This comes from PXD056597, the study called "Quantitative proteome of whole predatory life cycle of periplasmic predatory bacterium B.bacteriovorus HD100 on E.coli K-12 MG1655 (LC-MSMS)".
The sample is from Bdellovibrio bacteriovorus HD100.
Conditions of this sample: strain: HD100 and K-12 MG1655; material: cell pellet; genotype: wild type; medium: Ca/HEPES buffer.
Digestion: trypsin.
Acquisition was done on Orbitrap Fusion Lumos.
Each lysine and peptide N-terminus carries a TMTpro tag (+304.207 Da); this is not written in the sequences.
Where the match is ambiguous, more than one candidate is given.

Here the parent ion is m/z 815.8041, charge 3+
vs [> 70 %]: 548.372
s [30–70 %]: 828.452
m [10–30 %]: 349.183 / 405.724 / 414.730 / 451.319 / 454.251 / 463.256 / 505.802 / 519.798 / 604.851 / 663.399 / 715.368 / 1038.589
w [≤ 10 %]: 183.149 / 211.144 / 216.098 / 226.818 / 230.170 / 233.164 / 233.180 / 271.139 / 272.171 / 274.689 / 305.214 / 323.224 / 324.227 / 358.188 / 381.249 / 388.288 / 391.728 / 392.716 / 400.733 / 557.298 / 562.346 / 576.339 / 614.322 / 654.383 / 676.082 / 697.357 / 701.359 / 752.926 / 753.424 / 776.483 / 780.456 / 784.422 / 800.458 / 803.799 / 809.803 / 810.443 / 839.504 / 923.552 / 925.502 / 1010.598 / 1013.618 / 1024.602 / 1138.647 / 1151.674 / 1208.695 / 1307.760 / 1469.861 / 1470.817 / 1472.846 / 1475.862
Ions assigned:
* 451.32 = y1 +K
* 548.37 = y2 +P
* 274.69 = y2 2+
* 663.40 = y3 +D
* 776.48 = y4 +I
* 923.55 = y5 +F
* 1024.60 = y6 +T
* 1138.65 = y7 +N
* 557.30 = b2 +HD
* 614.32 = b3 +G
* 715.37 = b4 +T
* 358.19 = b4 2+
* 828.45 = b5 +L
* 414.73 = b5 2+
* 925.50 = b6 +P
* 463.26 = b6 2+
* 1038.59 = b7 +I
* 519.80 = b7 2+
* 1151.67 = b8 +I
* 576.34 = b8 2+
* 1208.70 = b9 +G
* 604.85 = b9 2+
* 1307.76 = b10 +V
* 654.38 = b10 2+
* 697.36 = b4-H2O
* 349.18 = b4-H2O 2+
* 810.44 = b5-H2O
* 405.72 = b5-H2O 2+
* 454.25 = b6-H2O 2+
* 752.93 = b12-H2O 2+
* 753.42 = b12-NH3 2+
* 800.46 = a5
* 1010.60 = a7
* 809.80 = prec-H2O 3+
* 183.15 = int(LP-CO)
* 211.14 = int(LP)
* 216.10 = int(NT)
* 271.14 = int(GVN)
* 324.23 = int(LPI)
* 381.25 = int(PIIG)
* 305.21 = tag ion
Leading candidate: HDGTLPIIGVNTFIDPK - 0.99
Modified residues: only the fixed ones | Formula: C100[13C]14H183N23[15N]4O31 | Mass error: -0.8 ppm | Explained intensity: 84% | Bonds covered: 15 of 16 | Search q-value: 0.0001 | Organism: Bdellovibrio bacteriovorus | Observed mass: 2444.390 Da | Order not shown by the fragments: H1-D2